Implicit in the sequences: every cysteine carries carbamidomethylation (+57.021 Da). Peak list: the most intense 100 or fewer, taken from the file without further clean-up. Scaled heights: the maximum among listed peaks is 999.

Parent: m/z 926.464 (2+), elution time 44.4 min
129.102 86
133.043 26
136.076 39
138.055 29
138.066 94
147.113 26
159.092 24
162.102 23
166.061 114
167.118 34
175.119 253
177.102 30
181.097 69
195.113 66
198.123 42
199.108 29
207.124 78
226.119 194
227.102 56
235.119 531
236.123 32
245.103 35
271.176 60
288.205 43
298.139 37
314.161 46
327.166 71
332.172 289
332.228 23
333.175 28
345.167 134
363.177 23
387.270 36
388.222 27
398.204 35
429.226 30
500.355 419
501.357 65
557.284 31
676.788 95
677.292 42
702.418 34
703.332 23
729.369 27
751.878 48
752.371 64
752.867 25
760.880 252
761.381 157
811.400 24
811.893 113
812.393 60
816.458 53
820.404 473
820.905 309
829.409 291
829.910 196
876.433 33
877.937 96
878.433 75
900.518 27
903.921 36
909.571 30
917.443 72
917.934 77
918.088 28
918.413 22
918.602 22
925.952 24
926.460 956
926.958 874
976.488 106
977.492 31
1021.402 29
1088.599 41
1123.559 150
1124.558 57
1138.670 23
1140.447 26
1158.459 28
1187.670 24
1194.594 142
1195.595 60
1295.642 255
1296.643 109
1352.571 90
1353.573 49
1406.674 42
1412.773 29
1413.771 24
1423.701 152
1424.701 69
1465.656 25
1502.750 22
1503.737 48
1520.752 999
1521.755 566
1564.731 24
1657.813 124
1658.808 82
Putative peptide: PPHPQTAFCNSDLVIR [99%]
PTMs: only the fixed ones; Elemental formula: C81H126N24O24S; Calculated monoisotopic mass: 1850.9098 Da; Backbone bonds with an ion: 14 of 15; Taxon: Homo sapiens; Measured neutral mass: 1850.913 Da; Residues whose order the peaks leave open: S11-D12
Labelled peaks: y(13) 1520.752; p^2 926.460; p^2+i 926.958; y(13)+i 1521.755; PH internal 235.119; y(14)-H2O^2 820.404; y(4) 500.355; y(14)-H2O^2+i 820.905; y(14)^2 829.409; b(3) 332.172; y(11) 1295.642; y(1) 175.119; y(13)^2 760.880; y(14)^2+i 829.910; PQ internal 226.119; y(13)^2+i 761.381; y(12) 1423.701; y(9) 1123.559; y(10) 1194.594; y(14) 1657.813; y(11)+i 1296.643; y(8) 976.488; y(15)^2 877.937; b(12)^2 676.788; b(12) 1352.571; y(14)+i 1658.808; PH-CO internal 207.124; y(15)^2+i 878.433; PQT internal 327.166; y(12)+i 1424.701; b(2) 195.113; y(4)+i 501.357; y(13)-NH3^2 752.371; y(2)-NH3 271.176; y(10)+i 1195.595; y(9)+i 1124.558; y(7) 816.458; b(12)+i 1353.573; y(13)-NH3 1503.737; y(13)-H2O^2 751.878; b(3)-H2O 314.161; y(2) 288.205; y(12)-NH3 1406.674; PQ-CO internal 198.123; b(12)^2+i 677.292; y(3) 387.270; PQTA internal 398.204; a(2) 167.118; y(6) 702.418; b(8) 876.433; PH internal+i 236.123; y(8)+i 977.492; b(5) 557.284; b(2)-H2O 177.102; b(4) 429.226; b(3)+i 333.175; b(7) 729.369; imm. C(cam) 133.043; b(13) 1465.656; y(13)-NH3^2+i 752.867; b(14) 1564.731; HPQ internal 363.177; y(13)-H2O 1502.750

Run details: The sample under study is from Homo sapiens. Recorded for this sample: strain: primary adipose-derived stem cells; medium: StemPro E8 serum- and albumin-free medium; time: 24 h preconditioning; method: nanoUPLC C18 reversed phase, Q Exactive Plus, positive mode, label-free. Fragmentation was carried out by HCD.